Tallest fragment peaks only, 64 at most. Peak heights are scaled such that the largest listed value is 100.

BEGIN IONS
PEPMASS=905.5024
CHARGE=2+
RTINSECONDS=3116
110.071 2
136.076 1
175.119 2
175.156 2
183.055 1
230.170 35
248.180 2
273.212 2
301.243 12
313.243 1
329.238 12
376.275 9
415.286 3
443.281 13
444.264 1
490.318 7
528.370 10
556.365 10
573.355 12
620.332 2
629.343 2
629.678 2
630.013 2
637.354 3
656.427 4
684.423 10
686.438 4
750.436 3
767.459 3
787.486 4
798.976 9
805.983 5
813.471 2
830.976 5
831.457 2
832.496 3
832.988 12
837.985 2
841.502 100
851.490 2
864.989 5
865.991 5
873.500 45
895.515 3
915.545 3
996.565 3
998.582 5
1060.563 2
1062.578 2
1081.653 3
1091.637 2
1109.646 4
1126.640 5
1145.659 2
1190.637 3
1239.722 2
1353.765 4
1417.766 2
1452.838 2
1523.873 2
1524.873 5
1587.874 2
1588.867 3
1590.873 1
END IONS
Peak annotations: 376.28: y1; 490.32: y2; 637.35: y3; 750.44: y4; 851.49: y5; 329.24: b1; 443.28: b2; 556.37: b3; 684.42: b4; 831.46: b5; 1060.56: b7; 573.36: y3-CH4SO; 620.33: y3-NH3; 686.44: y4-CH4SO; 787.49: y5-CH4SO; 915.55: y6-CH4SO; 1062.58: y7-CH4SO; 1190.64: y8-CH4SO; 1417.77: y10-CH4SO; 767.46: b5-CH4SO; 895.52: b6-CH4SO; 996.57: b7-CH4SO; 1109.65: b8-CH4SO; 301.24: a1; 415.29: a2; 528.37: a3; 656.43: a4; 873.50: parent-CH4SO++; 230.17: intact tag
Rank 1: (tmt)-VNIQM(ox)QTIM(ox)NK(tmt)
P(correct): 99%
Runners-up: n/a
Modifications: a TMT 6/10/11-plex tag on the N-terminus, oxidation on M5, oxidation on M9 and a TMT 6/10/11-plex tag on K11
Elemental formula: C71[13C]8H138N18[15N]2O23S2
Calculated mass: 1808.9894 Da
Share of listed intensity explained: 52%
Backbone bonds with an ion: 10 of 10
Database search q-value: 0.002
From protein: Uncharacterized protein (PF3D7_1105800, Q8IIU5)
Protein's organism: Plasmodium falciparum
Measured neutral mass: 1808.990 Da
Order not shown by the fragments: none

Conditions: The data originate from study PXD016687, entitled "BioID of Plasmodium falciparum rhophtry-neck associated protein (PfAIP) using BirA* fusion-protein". Taxonomy: Plasmodium falciparum. Proteolysis was carried out with trypsin.